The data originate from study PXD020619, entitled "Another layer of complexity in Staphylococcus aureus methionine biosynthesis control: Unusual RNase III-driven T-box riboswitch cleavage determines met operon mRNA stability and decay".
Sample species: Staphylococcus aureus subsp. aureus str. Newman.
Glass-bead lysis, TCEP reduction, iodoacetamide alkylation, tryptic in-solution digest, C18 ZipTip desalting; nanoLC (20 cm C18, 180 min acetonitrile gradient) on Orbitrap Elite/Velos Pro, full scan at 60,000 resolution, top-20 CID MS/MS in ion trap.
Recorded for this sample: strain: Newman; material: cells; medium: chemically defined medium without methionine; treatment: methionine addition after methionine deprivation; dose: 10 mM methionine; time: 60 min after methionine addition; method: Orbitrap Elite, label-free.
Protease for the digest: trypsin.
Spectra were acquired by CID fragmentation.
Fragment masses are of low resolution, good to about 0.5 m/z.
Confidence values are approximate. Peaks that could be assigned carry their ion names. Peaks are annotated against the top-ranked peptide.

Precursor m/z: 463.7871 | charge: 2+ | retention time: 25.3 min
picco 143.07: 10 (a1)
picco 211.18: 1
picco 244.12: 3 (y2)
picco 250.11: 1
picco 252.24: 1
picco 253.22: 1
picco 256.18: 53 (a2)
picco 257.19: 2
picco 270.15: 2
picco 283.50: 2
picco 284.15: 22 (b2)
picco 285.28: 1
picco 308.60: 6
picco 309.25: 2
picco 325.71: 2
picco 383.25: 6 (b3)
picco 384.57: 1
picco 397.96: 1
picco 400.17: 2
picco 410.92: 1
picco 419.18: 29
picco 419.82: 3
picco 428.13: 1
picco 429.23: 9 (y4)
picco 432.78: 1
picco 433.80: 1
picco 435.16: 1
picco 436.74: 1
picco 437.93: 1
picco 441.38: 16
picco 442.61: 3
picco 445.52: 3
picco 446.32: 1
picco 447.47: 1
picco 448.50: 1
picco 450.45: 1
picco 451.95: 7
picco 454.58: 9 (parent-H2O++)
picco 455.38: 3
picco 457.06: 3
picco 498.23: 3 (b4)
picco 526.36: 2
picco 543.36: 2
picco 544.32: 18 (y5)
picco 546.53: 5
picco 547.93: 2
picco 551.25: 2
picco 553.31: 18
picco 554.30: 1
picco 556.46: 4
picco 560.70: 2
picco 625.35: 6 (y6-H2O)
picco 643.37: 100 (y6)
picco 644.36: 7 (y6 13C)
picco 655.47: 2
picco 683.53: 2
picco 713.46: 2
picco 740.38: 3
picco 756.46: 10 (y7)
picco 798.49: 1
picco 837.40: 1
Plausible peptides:
- [Carbamidomethyl]-ILVDGKPK (confidence 80%)